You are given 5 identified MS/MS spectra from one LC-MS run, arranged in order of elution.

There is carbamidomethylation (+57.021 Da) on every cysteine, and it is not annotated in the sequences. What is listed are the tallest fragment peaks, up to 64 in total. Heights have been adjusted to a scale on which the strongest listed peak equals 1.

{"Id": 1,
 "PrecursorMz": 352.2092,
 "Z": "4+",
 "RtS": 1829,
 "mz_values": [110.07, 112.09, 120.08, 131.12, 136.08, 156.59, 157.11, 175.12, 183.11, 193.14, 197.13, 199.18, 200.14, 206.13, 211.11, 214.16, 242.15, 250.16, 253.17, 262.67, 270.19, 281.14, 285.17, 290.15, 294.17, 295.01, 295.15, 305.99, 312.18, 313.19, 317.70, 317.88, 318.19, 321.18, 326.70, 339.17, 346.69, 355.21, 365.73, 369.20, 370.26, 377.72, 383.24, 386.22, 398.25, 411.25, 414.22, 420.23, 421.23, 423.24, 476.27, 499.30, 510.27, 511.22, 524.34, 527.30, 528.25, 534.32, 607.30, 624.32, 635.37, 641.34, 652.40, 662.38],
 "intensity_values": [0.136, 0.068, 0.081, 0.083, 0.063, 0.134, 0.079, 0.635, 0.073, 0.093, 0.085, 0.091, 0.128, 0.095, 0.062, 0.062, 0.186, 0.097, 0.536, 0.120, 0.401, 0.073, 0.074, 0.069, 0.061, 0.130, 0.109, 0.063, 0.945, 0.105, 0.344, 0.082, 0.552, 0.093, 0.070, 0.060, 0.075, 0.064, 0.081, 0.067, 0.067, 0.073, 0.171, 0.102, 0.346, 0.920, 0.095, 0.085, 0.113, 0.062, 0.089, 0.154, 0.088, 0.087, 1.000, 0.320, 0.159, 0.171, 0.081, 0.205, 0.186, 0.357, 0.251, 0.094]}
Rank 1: LRQENLQLVHR
Confidence: 0.99
Lower-ranked matches: nothing close
Monoisotopic mass: 1404.7950 Da
Order taken from the database: L1-R2
Peaks accounted for: 110.07 imm. H; 112.09 imm. R-NH3; 156.59 y(2)++; 157.11 y(1)-H2O; 175.12 y(1); 206.13 y(3)++; 214.16 int LQ-CO; 242.15 int LQ; 253.17 b(2)-NH3; 262.67 y(4)++; 270.19 b(2); 294.17 y(2)-H2O; 295.15 y(2)-NH3; 312.18 y(2); 318.19 y(5)-NH3++; 321.18 b(5)++; 326.70 y(5)++; 370.26 a(3); 377.72 b(6)++; 383.24 y(6)++; 398.25 b(3); 411.25 y(3); 499.30 a(4); 510.27 b(4)-NH3; 524.34 y(4); 527.30 b(4); 624.32 b(5)-NH3; 635.37 y(5)-NH3; 641.34 b(5); 652.40 y(5)

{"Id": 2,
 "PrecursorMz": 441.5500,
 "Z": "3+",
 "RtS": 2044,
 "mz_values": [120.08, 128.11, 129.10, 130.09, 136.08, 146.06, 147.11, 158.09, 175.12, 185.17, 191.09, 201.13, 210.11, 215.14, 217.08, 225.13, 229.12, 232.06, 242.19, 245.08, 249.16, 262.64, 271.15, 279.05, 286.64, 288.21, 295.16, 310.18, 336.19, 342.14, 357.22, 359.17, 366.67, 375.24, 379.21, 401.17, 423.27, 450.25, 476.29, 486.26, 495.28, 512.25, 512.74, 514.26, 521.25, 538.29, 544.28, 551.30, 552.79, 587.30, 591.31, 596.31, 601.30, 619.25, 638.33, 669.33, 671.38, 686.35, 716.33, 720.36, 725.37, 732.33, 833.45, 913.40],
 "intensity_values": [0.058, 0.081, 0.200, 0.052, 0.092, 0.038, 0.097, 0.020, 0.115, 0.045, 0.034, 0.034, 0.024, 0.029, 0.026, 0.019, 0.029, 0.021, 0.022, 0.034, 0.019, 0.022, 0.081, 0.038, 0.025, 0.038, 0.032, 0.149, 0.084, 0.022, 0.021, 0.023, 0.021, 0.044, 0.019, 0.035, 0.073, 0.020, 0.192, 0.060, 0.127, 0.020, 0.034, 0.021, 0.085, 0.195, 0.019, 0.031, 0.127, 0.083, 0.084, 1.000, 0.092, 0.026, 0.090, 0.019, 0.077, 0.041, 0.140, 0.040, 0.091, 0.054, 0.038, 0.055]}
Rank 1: MSDRLEDTSLR
Confidence: 0.90
Lower-ranked matches: nothing close
Monoisotopic mass: 1321.6296 Da
Order taken from the database: none
Peaks accounted for: 158.09 y(1)-NH3; 175.12 y(1); 191.09 a(2); 201.13 int SL; 217.08 int DT; 245.08 int ED; 288.21 y(2); 359.17 int SDR; 375.24 y(3); 476.29 y(4); 495.28 y(8)++; 514.26 int DRLE; 544.28 y(9)-NH3++; 552.79 y(9)++; 587.30 y(10)-H2O++; 591.31 y(5); 596.31 y(10)++; 720.36 y(6); 833.45 y(7)

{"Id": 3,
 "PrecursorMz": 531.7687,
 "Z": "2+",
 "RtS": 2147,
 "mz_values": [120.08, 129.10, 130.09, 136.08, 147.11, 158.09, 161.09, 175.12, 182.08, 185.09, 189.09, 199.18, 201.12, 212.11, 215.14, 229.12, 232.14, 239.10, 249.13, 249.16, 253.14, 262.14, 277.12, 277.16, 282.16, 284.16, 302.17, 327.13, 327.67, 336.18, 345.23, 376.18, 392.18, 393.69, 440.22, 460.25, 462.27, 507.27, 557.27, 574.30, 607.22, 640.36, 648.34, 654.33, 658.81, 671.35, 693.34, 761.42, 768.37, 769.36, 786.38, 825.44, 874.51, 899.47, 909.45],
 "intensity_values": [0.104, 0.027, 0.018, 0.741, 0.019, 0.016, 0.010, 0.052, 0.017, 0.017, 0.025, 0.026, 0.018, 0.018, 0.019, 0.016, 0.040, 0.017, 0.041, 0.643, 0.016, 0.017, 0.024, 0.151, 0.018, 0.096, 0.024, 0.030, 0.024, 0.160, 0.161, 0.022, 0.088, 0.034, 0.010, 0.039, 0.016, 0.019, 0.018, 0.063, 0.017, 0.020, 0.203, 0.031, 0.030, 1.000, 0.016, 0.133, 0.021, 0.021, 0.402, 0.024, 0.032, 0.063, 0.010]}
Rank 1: YLDPNDLGR
Confidence: 0.99
Lower-ranked matches: nothing close
Monoisotopic mass: 1061.5142 Da
Order taken from the database: none
Peaks accounted for: 136.08 imm. Y; 158.09 y(1)-NH3; 175.12 y(1); 201.12 int LD-CO; 212.11 int PN; 229.12 int LD; 232.14 y(2); 249.16 a(2); 277.16 b(2); 327.13 int DPN; 327.67 y(6)-NH3++; 336.18 y(6)++; 345.23 y(3); 392.18 b(3); 393.69 y(7)++; 440.22 int LDPN; 460.25 y(4); 557.27 y(5)-NH3; 574.30 y(5); 654.33 y(6)-NH3; 671.35 y(6); 768.37 y(7)-H2O; 786.38 y(7); 899.47 y(8)

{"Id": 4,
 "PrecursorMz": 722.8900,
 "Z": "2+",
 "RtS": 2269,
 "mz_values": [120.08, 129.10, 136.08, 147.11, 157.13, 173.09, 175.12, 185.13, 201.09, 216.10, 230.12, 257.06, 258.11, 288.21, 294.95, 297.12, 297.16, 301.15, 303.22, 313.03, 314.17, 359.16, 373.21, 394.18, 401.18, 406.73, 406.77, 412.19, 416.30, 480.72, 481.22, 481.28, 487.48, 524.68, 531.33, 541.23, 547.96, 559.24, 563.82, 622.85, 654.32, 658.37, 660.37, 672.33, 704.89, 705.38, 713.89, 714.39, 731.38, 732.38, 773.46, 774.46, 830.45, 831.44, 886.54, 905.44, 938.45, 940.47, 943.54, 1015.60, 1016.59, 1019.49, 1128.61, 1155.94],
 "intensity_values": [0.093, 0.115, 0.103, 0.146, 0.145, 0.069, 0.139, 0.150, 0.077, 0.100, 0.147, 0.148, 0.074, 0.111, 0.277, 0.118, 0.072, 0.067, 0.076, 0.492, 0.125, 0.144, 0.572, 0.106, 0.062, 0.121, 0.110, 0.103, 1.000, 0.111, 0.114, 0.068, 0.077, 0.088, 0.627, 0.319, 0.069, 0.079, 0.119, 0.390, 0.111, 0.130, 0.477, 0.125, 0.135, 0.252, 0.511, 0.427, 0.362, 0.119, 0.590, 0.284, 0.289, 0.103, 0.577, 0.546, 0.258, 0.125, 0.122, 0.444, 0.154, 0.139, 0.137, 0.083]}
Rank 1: EATQELIEDLRK
Confidence: 0.99
Lower-ranked matches: nothing close
Monoisotopic mass: 1443.7569 Da
Order taken from the database: T3-Q4
Peaks accounted for: 129.10 y(1)-H2O; 147.11 y(1); 173.09 a(2); 201.09 b(2); 230.12 int TQ; 258.11 int QE; 301.15 int ATQ; 303.22 y(2); 359.16 int TQE; 412.19 b(4)-H2O; 416.30 y(3); 531.33 y(4); 541.23 b(5)-H2O; 559.24 b(5); 563.82 y(9)-NH3++; 622.85 y(10)++; 654.32 b(6)-H2O; 658.37 y(11)++; 660.37 y(5); 672.33 b(6); 713.89 p-H2O++; 714.39 p-NH3++; 773.46 y(6); 886.54 y(7); 1015.60 y(8)

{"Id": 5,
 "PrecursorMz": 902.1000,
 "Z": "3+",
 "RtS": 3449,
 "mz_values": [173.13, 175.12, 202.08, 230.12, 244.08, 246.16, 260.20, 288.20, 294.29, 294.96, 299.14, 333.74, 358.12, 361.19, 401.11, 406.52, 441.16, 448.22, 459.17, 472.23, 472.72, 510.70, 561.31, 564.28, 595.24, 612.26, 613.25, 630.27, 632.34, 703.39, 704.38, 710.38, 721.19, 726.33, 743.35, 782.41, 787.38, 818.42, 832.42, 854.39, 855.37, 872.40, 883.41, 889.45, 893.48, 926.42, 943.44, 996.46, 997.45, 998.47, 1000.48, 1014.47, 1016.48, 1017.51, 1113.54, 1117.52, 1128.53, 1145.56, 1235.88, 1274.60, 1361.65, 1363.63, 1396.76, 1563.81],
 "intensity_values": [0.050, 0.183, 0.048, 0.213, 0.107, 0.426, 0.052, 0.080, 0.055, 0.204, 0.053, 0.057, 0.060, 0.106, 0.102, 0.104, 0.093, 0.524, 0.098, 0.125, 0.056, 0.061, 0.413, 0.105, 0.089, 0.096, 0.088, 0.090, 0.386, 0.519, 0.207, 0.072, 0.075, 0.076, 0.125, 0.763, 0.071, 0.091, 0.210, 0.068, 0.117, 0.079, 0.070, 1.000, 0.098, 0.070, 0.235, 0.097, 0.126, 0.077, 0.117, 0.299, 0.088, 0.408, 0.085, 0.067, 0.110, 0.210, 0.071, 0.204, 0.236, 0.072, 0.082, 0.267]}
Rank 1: [+43.0058]-CQNSKLEAAVAQSEQQGEAALSDAR
Confidence: 0.98
Lower-ranked matches: nothing close
Monoisotopic mass: 2703.2518 Da
Order taken from the database: C1-Q12
Peaks accounted for: 175.12 y(1); 202.08 int NS; 246.16 y(2); 361.19 y(3); 448.22 y(4); 561.31 y(5); 564.28 y(11)-H2O++; 632.34 y(6); 703.39 y(7); 832.42 y(8); 889.45 y(9); 1000.48 y(10)-NH3; 1017.51 y(10); 1128.53 y(11)-NH3; 1145.56 y(11); 1274.60 y(12); 1361.65 y(13)

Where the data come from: Organism of origin: Homo sapiens. The peptides result from digestion with trypsin. Frag. method: HCD.